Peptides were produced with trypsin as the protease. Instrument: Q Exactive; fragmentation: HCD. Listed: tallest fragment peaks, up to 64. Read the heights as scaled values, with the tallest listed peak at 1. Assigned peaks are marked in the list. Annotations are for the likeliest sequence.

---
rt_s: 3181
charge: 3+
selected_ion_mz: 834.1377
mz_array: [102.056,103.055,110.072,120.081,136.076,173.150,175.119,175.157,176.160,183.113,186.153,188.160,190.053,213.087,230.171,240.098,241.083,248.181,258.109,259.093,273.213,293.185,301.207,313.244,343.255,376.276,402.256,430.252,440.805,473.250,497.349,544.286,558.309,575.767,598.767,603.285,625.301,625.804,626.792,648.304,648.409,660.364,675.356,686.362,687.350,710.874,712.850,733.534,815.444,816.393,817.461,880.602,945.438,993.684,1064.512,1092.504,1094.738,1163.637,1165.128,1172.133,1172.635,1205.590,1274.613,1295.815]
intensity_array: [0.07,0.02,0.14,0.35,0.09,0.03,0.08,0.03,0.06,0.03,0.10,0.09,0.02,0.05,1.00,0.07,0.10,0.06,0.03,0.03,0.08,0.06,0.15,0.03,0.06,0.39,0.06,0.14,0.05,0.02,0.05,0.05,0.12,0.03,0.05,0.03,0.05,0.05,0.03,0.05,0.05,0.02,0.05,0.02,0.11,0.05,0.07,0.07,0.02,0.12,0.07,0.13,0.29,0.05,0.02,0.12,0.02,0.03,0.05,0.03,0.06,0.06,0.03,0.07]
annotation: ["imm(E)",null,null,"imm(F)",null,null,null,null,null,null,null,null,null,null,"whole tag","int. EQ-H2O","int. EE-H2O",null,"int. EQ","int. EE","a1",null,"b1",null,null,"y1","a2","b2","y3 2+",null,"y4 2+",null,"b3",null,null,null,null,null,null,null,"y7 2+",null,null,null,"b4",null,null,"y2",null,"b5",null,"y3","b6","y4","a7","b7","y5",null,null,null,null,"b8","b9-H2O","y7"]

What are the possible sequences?
1) [TMT6plex]-AEQEEEFISNTLFK[TMT6plex]K[TMT6plex], very high, 99%